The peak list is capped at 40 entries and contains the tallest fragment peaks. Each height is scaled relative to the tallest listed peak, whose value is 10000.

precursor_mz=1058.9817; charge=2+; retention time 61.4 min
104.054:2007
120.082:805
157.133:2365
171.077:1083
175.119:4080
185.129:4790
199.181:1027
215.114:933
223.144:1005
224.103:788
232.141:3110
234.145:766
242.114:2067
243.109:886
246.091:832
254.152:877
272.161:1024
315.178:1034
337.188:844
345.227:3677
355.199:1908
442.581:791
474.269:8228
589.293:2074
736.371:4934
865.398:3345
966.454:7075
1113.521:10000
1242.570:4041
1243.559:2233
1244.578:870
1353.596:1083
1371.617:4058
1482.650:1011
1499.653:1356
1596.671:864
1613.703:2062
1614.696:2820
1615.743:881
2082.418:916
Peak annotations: 175.12: y1 +R, 232.14: y2 +G, 345.23: y3 +L, 474.27: y4 +E, 589.29: y5 +D, 736.37: y6 +F, 865.40: y7 +E, 966.45: y8 +T, 1113.52: y9 +F, 1242.57: y10 +E, 1371.62: y11 +E, 1499.65: y12 +Q, 1613.70: y13 +N, 185.13: b2 +IA, 272.16: b3 +S, 215.11: y2-NH3, 1353.60: y11-H2O, 1482.65: y12-NH3, 1596.67: y13-NH3, 254.15: b3-H2O, 355.20: b4-H2O, 157.13: a2, 243.11: internal NQ, 246.09: internal MN, 104.05: immonium M, 120.08: immonium F, 1614.70: y13 isotope
Rank 1: IASTMNQEEFTEFDELGR
Certainty: 99%
Monoisotopic mass: 2115.9419 Da; Precursor mass error: +3.3 ppm; Bonds covered: 15 of 17; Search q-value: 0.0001; Protein: Chemotaxis phosphatase CheX-like domain-containing protein (HMPREF9195_02114, A0AA87NPF9); Location: 68-85

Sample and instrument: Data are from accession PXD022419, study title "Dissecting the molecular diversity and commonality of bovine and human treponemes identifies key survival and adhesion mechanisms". The sample: organism: Treponema sp. T19; material: cell pellet. The digestion used trypsin. Instrument | Q Exactive.